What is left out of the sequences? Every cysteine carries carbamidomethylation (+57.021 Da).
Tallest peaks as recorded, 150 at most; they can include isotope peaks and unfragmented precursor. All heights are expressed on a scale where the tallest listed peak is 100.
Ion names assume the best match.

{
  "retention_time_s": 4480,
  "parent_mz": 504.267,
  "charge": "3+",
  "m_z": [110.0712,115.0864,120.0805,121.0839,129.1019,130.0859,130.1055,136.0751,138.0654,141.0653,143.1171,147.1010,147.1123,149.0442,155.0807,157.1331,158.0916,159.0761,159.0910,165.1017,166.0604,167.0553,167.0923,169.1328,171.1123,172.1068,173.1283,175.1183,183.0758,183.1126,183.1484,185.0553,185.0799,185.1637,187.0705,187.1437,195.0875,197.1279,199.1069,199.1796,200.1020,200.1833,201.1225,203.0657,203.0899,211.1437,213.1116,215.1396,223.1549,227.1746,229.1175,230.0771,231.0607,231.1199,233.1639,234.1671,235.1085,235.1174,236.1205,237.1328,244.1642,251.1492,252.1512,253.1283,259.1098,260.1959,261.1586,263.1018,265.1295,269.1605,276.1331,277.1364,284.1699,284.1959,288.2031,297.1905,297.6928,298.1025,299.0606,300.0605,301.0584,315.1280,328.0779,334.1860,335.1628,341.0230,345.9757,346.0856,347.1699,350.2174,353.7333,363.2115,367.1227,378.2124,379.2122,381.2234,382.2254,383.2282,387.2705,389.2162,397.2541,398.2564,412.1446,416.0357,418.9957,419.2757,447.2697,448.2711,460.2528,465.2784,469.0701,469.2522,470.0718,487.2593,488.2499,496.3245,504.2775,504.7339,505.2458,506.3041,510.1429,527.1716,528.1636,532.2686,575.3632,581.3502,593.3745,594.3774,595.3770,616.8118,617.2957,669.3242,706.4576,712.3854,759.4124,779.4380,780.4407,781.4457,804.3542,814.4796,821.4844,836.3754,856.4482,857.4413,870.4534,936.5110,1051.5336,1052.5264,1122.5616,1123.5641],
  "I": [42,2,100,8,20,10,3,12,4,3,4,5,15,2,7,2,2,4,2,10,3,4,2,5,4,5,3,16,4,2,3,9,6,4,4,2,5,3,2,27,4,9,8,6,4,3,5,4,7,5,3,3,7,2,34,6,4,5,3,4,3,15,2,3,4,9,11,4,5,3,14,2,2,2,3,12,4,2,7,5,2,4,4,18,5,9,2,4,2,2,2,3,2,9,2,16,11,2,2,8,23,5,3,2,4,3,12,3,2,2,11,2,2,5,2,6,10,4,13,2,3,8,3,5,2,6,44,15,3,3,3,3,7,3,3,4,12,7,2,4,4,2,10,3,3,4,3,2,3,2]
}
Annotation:
* 120.0805 = immonium F
* 593.3745 = y5
* 110.0712 = immonium H
* 233.1639 = a2
* 397.2541 = y3
* 129.1019 = y1-H2O
* 334.1860 = int(PVH)
* 594.3774 = y5 isotope
* 251.1492 = int(HL)
* 147.1123 = y1
* 276.1331 = int(FQ)
* 447.2697 = int(LPVH)
* 297.1905 = y5 2+
* 261.1586 = b2
* 130.0859 = y1-NH3
* 260.1959 = y2
* 121.0839 = immonium F isotope
* 201.1225 = int(DL-CO)
* 389.2162 = b3
* 706.4576 = y6
* 223.1549 = int(HL-CO)
* 231.0607 = int(DN[Deamidated])
* 234.1671 = a2 isotope
* 496.3245 = y4
* 203.0657 = int(DN[Deamidated]-CO)
* 169.1328 = int(PV-CO)
* 172.1068 = int(QA-CO)
* 398.2564 = y3 isotope
* 297.6928 = y5 2+ isotope
* 346.0856 = int(DN[Deamidated]D)
* 237.1328 = int(VH)
* 187.0705 = int(AD)
* 200.1020 = int(QA)
* 821.4844 = y7
* 315.1280 = int(QAD)
* 159.0761 = int(AD-CO)
* 936.5110 = y8
* 229.1175 = int(DL)
* 1051.5336 = y9
* 197.1279 = int(PV)
* 616.8118 = y11-H2O 2+
* 130.1055 = y1-H2O isotope
* 211.1437 = int(LP)
* 183.1484 = int(LP-CO)
* 448.2711 = int(LPVH) isotope
* 595.3770 = y5 2nd isotope
* 617.2957 = b11-H2O 2+
* 350.2174 = int(VHL)
* 460.2528 = b4
* 252.1512 = int(HL) isotope
* 277.1364 = int(FQ) isotope
* 347.1699 = int(FQA)
* 353.7333 = y6 2+
Match: IFQADN[Deamidated]DLPVHLK [almost certain, 99%]
Elemental formula: C69H107N17O21; Share of listed intensity explained: 54%; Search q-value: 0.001; Order taken from the database: I1-F2

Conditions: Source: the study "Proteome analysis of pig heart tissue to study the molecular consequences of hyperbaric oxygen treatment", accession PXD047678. The origin of the sample is Sus scrofa domesticus. The protein sample was treated with trypsin for digestion. Instrument and fragmentation method: Q Exactive, HCD.